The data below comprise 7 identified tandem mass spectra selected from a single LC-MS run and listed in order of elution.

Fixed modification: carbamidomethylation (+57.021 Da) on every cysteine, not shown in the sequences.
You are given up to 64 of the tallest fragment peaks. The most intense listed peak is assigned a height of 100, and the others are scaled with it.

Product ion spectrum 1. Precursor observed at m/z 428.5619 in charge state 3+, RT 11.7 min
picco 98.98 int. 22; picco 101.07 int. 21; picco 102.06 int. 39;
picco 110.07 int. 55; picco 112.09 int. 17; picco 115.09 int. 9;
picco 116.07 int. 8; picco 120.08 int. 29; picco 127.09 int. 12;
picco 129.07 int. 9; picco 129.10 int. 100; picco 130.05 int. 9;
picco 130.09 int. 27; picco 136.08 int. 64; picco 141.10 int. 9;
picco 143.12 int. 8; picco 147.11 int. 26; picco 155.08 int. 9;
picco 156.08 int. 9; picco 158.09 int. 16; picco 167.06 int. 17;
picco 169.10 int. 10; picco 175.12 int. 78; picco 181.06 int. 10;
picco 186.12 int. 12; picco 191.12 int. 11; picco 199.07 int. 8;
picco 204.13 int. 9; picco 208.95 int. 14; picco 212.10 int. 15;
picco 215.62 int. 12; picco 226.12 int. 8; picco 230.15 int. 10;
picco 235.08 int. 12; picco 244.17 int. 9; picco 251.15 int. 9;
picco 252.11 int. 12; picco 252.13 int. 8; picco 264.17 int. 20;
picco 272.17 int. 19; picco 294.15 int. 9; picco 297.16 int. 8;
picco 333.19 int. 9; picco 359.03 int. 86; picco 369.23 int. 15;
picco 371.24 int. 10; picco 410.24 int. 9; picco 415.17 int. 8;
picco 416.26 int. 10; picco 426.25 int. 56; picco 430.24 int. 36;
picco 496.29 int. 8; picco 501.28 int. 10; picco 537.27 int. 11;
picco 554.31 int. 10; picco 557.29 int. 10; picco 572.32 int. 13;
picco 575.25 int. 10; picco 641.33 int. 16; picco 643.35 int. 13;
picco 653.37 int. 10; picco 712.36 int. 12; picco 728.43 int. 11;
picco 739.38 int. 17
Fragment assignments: 175.12 = y1 +R; 333.19 = y3 +GT; 430.24 = y4 +P; 215.62 = y4 2+; 501.28 = y5 +A; 572.32 = y6 +A; 643.35 = y7 +A; 712.36 = b7; 158.09 = y1-NH3; 554.31 = y6-H2O; 101.07 = immonium Q; 102.06 = immonium E; 112.09 = immonium R-NH3
Call: KSPQEAAAAPGTR - 98%
Theoretical neutral mass: 1282.6630 Da
Intensity explained: 24%
From protein: CRACD-like protein (CRACDL, Q6NV74)
Location: 652-664
Organism: Homo sapiens
Residues whose order the peaks leave open: K1-A6, G11-T12

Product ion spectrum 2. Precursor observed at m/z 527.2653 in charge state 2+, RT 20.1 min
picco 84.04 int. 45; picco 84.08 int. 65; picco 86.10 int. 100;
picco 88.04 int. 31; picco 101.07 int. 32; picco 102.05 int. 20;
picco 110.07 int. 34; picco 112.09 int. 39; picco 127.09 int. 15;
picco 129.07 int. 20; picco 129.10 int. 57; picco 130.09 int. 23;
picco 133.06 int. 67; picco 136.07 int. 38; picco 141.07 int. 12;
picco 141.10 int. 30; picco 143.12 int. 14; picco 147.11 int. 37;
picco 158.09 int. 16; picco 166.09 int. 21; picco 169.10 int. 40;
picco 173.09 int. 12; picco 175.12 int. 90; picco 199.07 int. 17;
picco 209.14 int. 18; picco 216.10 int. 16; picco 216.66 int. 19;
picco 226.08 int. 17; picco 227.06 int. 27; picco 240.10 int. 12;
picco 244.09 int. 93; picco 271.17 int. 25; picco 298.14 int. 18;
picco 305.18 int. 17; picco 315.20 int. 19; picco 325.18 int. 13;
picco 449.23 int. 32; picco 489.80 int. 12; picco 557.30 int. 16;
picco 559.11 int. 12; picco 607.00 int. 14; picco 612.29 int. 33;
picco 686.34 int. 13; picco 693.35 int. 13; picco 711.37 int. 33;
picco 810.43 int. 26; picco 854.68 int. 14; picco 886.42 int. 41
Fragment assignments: 147.11 = y1 +K; 305.18 = y3 +GT; 449.23 = y5 +GS; 612.29 = y6 +Y; 711.37 = y7 +V; 810.43 = y8 +V; 244.09 = b2 +DQ; 129.10 = y1-H2O; 130.09 = y1-NH3; 298.14 = y6-NH3 2+; 693.35 = y7-H2O; 226.08 = b2-H2O; 227.06 = b2-NH3; 88.04 = a1; 216.10 = a2; 84.04 = immonium Q-NH3; 84.08 = immonium K-NH3; 101.07 = immonium Q; 136.07 = immonium Y
Call: DQVVYGSGTK - 99%
Theoretical neutral mass: 1052.5138 Da
Intensity explained: 46%
From protein: Voltage-gated chloride channel TMC4 (TMC4, Q7Z404)
Location: 111-120
Organism: Homo sapiens
Residues whose order the peaks leave open: D1-Q2, G6-S7, G8-T9

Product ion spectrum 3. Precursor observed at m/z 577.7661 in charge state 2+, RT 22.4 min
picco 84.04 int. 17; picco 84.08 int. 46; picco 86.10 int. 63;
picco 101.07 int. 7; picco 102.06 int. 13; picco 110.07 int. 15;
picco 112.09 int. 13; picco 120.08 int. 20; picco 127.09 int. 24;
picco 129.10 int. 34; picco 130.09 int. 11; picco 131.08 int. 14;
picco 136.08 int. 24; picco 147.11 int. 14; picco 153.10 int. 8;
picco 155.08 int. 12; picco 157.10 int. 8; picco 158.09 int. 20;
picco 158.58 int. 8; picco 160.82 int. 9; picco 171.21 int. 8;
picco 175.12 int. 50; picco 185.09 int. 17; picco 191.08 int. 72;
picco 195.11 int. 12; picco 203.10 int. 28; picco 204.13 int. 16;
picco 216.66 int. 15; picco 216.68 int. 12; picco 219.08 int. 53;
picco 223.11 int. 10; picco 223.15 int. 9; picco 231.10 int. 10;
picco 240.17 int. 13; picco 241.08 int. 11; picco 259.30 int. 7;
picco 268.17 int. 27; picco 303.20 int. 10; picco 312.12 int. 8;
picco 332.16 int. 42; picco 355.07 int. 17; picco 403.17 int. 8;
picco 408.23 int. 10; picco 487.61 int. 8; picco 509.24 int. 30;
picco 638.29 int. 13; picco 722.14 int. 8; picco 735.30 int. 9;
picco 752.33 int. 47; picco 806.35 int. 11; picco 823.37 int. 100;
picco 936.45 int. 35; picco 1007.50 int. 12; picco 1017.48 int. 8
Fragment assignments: 175.12 = y1 +R; 509.24 = y4 +GNY; 638.29 = y5 +E; 752.33 = y6 +N; 823.37 = y7 +A; 936.45 = y8 +L; 1007.50 = y9 +A; 219.08 = b2 +M(ox)A; 332.16 = b3 +L; 158.09 = y1-NH3; 735.30 = y6-NH3; 155.08 = b2-CH4SO; 268.17 = b3-CH4SO; 191.08 = a2; 84.04 = immonium E-H2O; 86.10 = immonium L/I; 102.06 = immonium E; 112.09 = immonium R-NH3; 136.08 = immonium Y
Call: M(ox)ALANEGNYR - 99%
Theoretical neutral mass: 1153.5186 Da
Intensity explained: 58%
From protein: Glutamine-dependent NAD(+) synthetase (NADSYN1, Q6IA69)
Location: 115-124
Organism: Homo sapiens
Residues whose order the peaks leave open: G7-Y9

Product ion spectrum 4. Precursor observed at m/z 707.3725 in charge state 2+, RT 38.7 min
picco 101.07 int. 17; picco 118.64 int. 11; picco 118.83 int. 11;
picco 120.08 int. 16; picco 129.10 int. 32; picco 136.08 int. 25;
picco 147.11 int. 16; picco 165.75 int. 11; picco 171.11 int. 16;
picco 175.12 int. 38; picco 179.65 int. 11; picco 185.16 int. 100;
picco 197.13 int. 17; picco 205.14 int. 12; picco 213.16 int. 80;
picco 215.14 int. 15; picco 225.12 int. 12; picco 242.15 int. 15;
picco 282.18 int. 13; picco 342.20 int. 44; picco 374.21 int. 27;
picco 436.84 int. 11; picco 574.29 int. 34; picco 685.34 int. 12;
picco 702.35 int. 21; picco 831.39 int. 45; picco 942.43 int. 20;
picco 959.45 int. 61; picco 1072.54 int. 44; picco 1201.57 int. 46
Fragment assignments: 175.12 = y1 +R; 374.21 = y3 +AQ; 574.29 = y5 +AE; 702.35 = y6 +Q; 831.39 = y7 +E; 959.45 = y8 +Q; 1072.54 = y9 +L; 1201.57 = y10 +E; 213.16 = b2 +LV; 342.20 = b3 +E; 942.43 = y8-NH3; 185.16 = a2; 242.15 = internal-LQ; 101.07 = immonium Q
Call: LVELQEQAEAQR - 99%
Theoretical neutral mass: 1412.7260 Da
Intensity explained: 71%
From protein: Outer dynein arm-docking complex subunit 1 (ODAD1, Q96M63)
Location: 490-501
Organism: Homo sapiens
Residues whose order the peaks leave open: L1-V2, A8-E9, A10-Q11

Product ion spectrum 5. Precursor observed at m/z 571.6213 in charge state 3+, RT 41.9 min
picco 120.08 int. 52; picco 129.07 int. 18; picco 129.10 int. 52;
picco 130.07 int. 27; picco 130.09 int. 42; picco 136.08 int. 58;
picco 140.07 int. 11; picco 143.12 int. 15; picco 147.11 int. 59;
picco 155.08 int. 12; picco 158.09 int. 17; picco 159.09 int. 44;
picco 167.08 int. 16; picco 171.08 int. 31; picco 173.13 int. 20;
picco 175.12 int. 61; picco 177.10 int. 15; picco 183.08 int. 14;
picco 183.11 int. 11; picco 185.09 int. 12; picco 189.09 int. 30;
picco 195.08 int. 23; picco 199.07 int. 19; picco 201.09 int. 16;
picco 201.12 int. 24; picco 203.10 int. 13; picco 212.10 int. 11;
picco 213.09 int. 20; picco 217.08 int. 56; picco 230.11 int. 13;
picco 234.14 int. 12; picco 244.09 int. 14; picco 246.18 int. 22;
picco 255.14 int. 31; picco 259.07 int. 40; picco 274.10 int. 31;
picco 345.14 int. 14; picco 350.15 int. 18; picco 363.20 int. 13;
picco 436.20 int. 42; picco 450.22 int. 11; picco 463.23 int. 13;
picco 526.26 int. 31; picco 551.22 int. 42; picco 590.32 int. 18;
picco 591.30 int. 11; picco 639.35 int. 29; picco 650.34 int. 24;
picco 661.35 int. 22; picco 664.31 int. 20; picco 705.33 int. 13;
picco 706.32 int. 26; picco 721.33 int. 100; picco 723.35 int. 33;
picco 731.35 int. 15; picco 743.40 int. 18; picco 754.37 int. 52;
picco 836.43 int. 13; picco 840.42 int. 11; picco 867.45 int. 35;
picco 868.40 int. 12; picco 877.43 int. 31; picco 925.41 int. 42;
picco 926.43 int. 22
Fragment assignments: 147.11 = y1 +K; 246.18 = y2 +V; 590.32 = y5 +TQD; 661.35 = y6 +A; 877.43 = y8 +SE; 230.11 = b2 +QT; 723.35 = b6; 836.43 = b7 +L; 129.10 = y1-H2O; 130.09 = y1-NH3; 212.10 = b2-H2O; 213.09 = b2-NH3; 350.15 = b3-NH3; 463.23 = b4-NH3; 705.33 = b6-H2O; 706.32 = b6-NH3; 345.14 = internal-TQD
Call: QTHLQDLSEATQDVK - 99%
Theoretical neutral mass: 1711.8377 Da
Intensity explained: 25%
From protein: Pleckstrin homology domain-containing family S member 1 (PLEKHS1, Q5SXH7)
Location: 190-204
Organism: Homo sapiens
Residues whose order the peaks leave open: Q1-T2, H3-D6, S8-E9, T11-D13
Probable second peptide in the scan: EM(ox)IDIYSTR [z=2] - 175.12 = y1; 363.20 = y3; 526.26 = y4; 639.35 = y5; 754.37 = y6; 867.45 = y7

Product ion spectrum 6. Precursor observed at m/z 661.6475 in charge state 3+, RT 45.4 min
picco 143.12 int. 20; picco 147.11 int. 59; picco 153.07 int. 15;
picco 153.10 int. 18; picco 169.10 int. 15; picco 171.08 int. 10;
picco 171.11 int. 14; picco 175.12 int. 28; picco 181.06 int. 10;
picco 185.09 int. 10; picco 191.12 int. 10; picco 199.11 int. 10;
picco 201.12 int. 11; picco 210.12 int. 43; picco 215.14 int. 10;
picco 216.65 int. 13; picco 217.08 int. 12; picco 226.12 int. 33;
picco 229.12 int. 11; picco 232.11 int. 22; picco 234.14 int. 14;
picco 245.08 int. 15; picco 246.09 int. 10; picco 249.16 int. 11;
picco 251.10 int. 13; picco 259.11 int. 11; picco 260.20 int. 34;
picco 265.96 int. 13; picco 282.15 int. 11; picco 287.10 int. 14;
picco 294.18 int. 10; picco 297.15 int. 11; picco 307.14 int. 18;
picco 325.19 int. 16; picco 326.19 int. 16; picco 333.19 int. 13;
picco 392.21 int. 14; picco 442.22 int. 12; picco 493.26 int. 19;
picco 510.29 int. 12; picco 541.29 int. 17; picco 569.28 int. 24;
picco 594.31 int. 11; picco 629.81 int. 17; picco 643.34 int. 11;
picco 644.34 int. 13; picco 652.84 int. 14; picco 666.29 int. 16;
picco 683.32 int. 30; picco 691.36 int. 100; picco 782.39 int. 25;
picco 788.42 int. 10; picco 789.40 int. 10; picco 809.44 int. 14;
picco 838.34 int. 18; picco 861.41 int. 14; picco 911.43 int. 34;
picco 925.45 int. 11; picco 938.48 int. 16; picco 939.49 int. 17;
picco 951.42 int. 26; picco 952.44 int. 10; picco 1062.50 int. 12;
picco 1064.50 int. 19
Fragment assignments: 147.11 = y1 +K; 234.14 = y2 +S; 392.21 = y4 +SA; 493.26 = y5 +T; 594.31 = y6 +T; 691.36 = y7 +P; 569.28 = b5; 683.32 = b6 +N; 782.39 = b7 +V; 911.43 = b8 +E; 666.29 = b6-NH3; 191.12 = a2; 541.29 = a5
Call: FANHVNVEFSM(ox)PTTSASK - 99%
Theoretical neutral mass: 1981.9204 Da
Intensity explained: 32%
From protein: Stonin-2 (STON2, Q8WXE9)
Location: 827-844
Organism: Homo sapiens
Residues whose order the peaks leave open: F1-V5, F9-M11, S15-A16

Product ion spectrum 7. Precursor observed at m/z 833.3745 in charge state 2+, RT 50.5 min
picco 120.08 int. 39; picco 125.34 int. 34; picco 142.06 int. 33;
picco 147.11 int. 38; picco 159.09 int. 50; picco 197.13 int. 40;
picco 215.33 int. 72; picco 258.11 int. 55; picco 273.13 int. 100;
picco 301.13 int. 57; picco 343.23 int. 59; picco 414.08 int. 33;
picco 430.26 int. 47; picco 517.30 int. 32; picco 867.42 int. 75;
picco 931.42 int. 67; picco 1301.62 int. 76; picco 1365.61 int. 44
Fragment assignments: 147.11 = y1 +K; 343.23 = y3 +PV; 430.26 = y4 +S; 517.30 = y5 +S; 1365.61 = y13; 301.13 = b2 +NW; 1301.62 = y13-CH4SO; 273.13 = a2; 197.13 = internal-PV; 159.09 = immonium W
Call: NWTEDM(ox)EGGISSPVK - 90%
Theoretical neutral mass: 1664.7352 Da
Intensity explained: 57%
From protein: Nuclear factor 1 C-type (NFIC, P08651)
Location: 312-326
Organism: Homo sapiens
Residues whose order the peaks leave open: N1-W2, T3-I10, P13-V14

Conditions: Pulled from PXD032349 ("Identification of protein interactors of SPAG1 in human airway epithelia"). organism=Homo sapiens. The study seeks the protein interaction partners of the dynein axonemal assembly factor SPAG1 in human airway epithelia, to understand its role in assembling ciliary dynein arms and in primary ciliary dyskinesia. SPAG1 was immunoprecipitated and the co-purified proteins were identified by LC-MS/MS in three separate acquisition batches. Digestion was done with trypsin. Note that the data were acquired on Q Exactive HF with HCD fragmentation.